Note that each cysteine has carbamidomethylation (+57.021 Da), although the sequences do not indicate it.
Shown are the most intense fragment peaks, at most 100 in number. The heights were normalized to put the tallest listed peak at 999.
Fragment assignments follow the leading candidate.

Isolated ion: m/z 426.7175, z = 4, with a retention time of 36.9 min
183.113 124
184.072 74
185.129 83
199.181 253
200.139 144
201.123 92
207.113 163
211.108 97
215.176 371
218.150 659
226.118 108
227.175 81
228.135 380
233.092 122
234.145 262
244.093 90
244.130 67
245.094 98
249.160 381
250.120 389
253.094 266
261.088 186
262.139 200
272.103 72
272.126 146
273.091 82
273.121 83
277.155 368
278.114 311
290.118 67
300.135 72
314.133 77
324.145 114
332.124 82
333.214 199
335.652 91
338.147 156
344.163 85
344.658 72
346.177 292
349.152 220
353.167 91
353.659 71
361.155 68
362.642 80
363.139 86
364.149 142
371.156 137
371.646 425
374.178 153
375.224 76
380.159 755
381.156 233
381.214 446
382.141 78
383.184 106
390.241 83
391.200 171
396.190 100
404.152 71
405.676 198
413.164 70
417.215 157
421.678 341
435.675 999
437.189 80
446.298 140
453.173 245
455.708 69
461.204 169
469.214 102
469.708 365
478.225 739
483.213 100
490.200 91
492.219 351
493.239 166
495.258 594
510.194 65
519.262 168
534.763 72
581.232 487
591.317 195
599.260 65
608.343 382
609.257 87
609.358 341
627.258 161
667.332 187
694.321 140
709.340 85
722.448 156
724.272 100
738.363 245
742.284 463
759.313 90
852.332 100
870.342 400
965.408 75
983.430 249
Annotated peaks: none
Hits: no reliable match
Neutral mass: 1702.841 Da

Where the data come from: Digested with trypsin. Instrument: Q Exactive (fragmentation by HCD).